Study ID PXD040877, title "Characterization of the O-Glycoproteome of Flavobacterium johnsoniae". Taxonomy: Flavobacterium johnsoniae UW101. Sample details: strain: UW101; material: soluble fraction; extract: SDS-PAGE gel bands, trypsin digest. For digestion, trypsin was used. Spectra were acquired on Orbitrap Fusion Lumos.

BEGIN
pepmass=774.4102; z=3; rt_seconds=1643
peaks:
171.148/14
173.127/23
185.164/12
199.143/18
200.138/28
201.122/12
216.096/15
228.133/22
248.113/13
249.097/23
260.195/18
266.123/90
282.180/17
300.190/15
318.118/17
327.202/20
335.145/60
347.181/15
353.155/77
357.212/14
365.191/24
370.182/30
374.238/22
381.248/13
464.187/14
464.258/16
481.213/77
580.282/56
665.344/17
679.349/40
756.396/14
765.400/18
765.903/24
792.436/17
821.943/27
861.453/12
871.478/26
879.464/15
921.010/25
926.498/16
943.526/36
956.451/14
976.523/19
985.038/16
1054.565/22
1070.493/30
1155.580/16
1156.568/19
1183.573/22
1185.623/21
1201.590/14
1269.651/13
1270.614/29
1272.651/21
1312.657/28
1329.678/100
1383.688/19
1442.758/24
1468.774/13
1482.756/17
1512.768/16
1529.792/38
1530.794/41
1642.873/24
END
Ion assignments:
y12: 1329.678
int(QH): 266.123
b3: 353.155
b4: 481.213
b3-18: 335.145
b5: 580.282
y14+i: 1530.794
b6: 679.349
y14: 1529.792
y8: 943.526
y12-17: 1312.657
int(QV-28): 200.138
y15^2: 821.943
y16^2: 871.478
y17^2: 921.010
y13: 1442.758
y15: 1642.873
y14^2+i: 765.903
int(HQV): 365.191
int(LS-28): 173.127
y3: 374.238
int(QV): 228.133
y9-17: 1054.565
y11: 1272.651
y10: 1185.623
int(QVV): 327.202
y18-17^2: 976.523
y2: 260.195
int(VV): 199.143
y14^2: 765.400
int(VLS-18): 282.180
y12^2: 665.344
b7: 792.436
y18^2: 985.038
int(HQVV): 464.258
y14-17: 1512.768
y8-17: 926.498
int(VLS): 300.190
b8: 879.464
b2: 216.096
int(VV-28): 171.148
y14-18^2: 756.396
b4-17: 464.187
y3-17: 357.212
b8-18: 861.453
int(LS): 201.122
Call: SQHQVVLSIGSNQGNRLENIK
Reliability: very strong, 99%
Other candidates: -
Calculated monoisotopic mass: 2320.2248 Da; Mass error: -6.9 ppm; Order not shown by the fragments: S1-Q2, N12-Q13, G14-E18, I20-K21